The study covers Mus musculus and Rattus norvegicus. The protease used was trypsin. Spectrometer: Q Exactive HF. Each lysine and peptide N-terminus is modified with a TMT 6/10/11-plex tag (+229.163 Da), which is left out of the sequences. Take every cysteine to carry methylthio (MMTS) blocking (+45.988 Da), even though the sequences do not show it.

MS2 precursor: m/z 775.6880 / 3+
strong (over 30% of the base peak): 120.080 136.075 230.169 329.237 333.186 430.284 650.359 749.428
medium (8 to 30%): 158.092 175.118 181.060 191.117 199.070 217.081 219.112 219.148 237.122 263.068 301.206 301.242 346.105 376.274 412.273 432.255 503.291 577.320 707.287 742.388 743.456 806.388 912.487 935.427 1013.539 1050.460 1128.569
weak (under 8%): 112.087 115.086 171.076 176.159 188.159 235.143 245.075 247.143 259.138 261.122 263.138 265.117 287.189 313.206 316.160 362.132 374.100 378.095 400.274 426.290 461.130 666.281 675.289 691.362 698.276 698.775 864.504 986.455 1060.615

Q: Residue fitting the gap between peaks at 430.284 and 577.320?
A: The gap equals 147.036 and corresponds to methionine (M) with oxidation, which has a residue mass of 147.035.

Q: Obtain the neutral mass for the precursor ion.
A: Using (m/z − 1.00728) × 3, the mass is 2324.042 Da.

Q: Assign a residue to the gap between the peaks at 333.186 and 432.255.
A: The residue mass of valine (V) is 99.068, which matches the gap of 99.069.

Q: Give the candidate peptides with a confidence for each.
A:
* VTM[+15.9949]NDEDM[+15.9949]DTYVFAVGTR (confidence 0.99)

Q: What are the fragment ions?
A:
R-NH3 immonium	112.087
F immonium	120.080
Y immonium	136.075
y1-NH3	158.092
y1	175.118
internal FA-CO	191.117
internal DT-H2O	199.070
internal DT	217.081
internal FA	219.112
internal VF-CO	219.148
whole tag	230.169
internal YV-CO	235.143
internal TY-CO	237.122
internal DE	245.075
internal VF	247.143
y2-NH3	259.138
internal DM[+15.9949]	263.068
internal YV	263.138
internal TY	265.117
a1	301.242
y3-NH3	316.160
b1	329.237
y3	333.186
internal DM[+15.9949]D	378.095
b2-H2O	412.273
b2	430.284
y4	432.255
y5	503.291
b3	577.320
y6	650.359
y17+++	666.281
b4	691.362
b5-CH4SO	742.388
y7	749.428
b5	806.388
y8	912.487
b6	935.427
b7-CH4SO	986.455
y9	1013.539
b7	1050.460
y10	1128.569